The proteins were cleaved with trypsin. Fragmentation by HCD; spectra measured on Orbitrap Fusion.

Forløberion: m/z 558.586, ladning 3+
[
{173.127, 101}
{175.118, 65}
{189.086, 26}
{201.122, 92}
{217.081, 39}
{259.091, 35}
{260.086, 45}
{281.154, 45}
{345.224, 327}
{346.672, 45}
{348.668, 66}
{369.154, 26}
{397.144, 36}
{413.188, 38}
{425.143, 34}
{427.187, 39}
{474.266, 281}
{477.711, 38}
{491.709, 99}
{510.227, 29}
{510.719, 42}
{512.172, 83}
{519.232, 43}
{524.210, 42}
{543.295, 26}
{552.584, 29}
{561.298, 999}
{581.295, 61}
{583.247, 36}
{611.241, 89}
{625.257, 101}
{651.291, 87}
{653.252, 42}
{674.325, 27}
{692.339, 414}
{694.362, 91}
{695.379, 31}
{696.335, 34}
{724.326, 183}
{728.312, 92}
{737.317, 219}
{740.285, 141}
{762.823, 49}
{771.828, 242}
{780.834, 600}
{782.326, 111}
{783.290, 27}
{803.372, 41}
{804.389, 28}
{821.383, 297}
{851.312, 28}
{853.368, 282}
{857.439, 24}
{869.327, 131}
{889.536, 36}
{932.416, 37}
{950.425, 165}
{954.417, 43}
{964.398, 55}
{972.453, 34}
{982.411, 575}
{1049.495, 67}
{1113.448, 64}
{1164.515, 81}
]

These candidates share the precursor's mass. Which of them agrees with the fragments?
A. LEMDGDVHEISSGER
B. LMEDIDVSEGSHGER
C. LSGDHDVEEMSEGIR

C.

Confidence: very high
Matched peaks: {"561.298": "y5", "780.834": "y14^2+", "982.411": "b9", "692.339": "y6", "345.224": "y3", "821.383": "y7", "853.368": "b8", "474.266": "y4", "771.828": "y14-H2O^2+", "737.317": "y13^2+", "724.326": "b7", "950.425": "y8", "625.257": "b6", "173.127": "a2", "491.709": "b9^2+", "728.312": "y13-H2O^2+", "201.122": "b2", "651.291": "y11^2+", "1164.515": "y10", "1049.495": "y9", "175.118": "y1", "1113.448": "b10", "964.398": "b9-H2O", "260.086": "int SGD", "281.154": "y5^2+", "346.672": "y6^2+", "954.417": "a9", "803.372": "y7-H2O", "427.187": "b8^2+", "217.081": "int SE", "932.416": "y8-H2O", "397.144": "int SGDH", "259.091": "int EE", "696.335": "a7", "425.143": "int GDHD", "552.584": "prec-H2O^3+", "510.227": "b5", "674.325": "y6-H2O", "189.086": "int SE-CO"}